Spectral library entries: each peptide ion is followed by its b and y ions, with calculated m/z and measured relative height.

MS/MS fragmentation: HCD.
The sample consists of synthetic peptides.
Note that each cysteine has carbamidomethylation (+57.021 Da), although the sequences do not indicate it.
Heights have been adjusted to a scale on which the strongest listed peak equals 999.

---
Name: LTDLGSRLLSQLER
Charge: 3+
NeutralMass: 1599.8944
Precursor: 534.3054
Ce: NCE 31
ms2:
  175.12: 131  # y1
  215.14: 178  # b2
  330.17: 80  # b3
  545.30: 20  # y4
  551.32: 39  # y9++
  579.83: 422  # y10++
  632.34: 50  # y5
  636.38: 449  # y11++
  693.89: 999  # y12++
  744.41: 676  # y13++
  745.42: 290  # y6
  856.49: 23  # b8
  858.50: 21  # y7

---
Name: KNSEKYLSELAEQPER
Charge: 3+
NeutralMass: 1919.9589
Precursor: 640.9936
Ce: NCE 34
ms2:
  175.12: 338  # y1
  243.15: 49  # b2
  304.16: 31  # y2
  375.69: 34  # b6++
  401.21: 577  # y3
  432.23: 36  # b7++
  459.22: 92  # b4
  529.27: 445  # y4
  540.27: 49  # b9++
  587.31: 125  # b5
  596.81: 46  # b10++
  632.33: 50  # b11++
  658.32: 616  # y5
  729.35: 999  # y6
  731.88: 19  # y12++
  750.38: 86  # b6
  796.40: 19  # y13++
  839.92: 19  # y14++
  842.44: 454  # y7
  863.46: 90  # b7
  896.94: 44  # y15++
  950.49: 47  # b8
  971.48: 161  # y8
  1058.51: 348  # y9
  1079.54: 69  # b9
  1171.60: 104  # y10
  1334.66: 57  # y11

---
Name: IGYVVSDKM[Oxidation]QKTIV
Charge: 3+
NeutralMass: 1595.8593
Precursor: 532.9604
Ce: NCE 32
ms2:
  118.09: 145  # y1
  171.11: 614  # b2
  231.17: 254  # y2
  332.22: 60  # y3
  334.18: 462  # b3
  432.25: 70  # y7++
  433.24: 98  # b4
  460.31: 114  # y4
  489.77: 65  # y8++
  532.31: 118  # b5
  533.28: 523  # y9++
  582.82: 883  # y10++
  588.37: 57  # y5
  632.35: 504  # y11++
  683.86: 314  # b12++
  713.88: 291  # y12++
  735.41: 110  # y6
  740.40: 21  # b13++
  742.39: 999  # y13++
  862.47: 27  # b8
  863.50: 91  # y7
  978.53: 80  # y8
  1065.56: 288  # y9
  1164.63: 135  # y10

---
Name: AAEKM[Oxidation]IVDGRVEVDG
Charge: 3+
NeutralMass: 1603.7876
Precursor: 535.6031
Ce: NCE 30
ms2:
  143.08: 239  # b2
  191.07: 657  # y2
  272.12: 83  # b3
  274.13: 49  # b5++
  290.13: 40  # y3
  330.67: 57  # b6++
  380.21: 34  # b7++
  400.22: 166  # b4
  544.28: 89  # b10++
  547.25: 252  # b5
  593.82: 65  # b11++
  658.34: 999  # b12++
  660.34: 785  # b6
  667.34: 52  # y12++
  707.87: 381  # b13++
  731.37: 175  # y7
  731.86: 63  # y13++
  759.41: 68  # b7
  765.39: 347  # b14++
  767.38: 45  # y14++
  846.40: 831  # y8
  874.43: 60  # b8
  945.46: 80  # y9

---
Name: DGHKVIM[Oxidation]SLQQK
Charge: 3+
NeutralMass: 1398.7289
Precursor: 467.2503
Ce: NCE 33
ms2:
  147.11: 999  # y1
  173.06: 45  # b2
  275.17: 149  # y2
  310.11: 149  # b3
  325.68: 101  # b6++
  375.69: 59  # y6++
  399.20: 47  # b7++
  403.23: 147  # y3
  432.24: 65  # y7++
  438.21: 115  # b4
  442.72: 64  # b8++
  499.26: 97  # b9++
  516.31: 111  # y4
  537.28: 253  # b5
  545.82: 112  # y9++
  563.29: 94  # b10++
  603.35: 415  # y5
  614.35: 94  # y10++
  627.32: 48  # b11++
  650.36: 98  # b6
  750.38: 134  # y6
  884.43: 53  # b8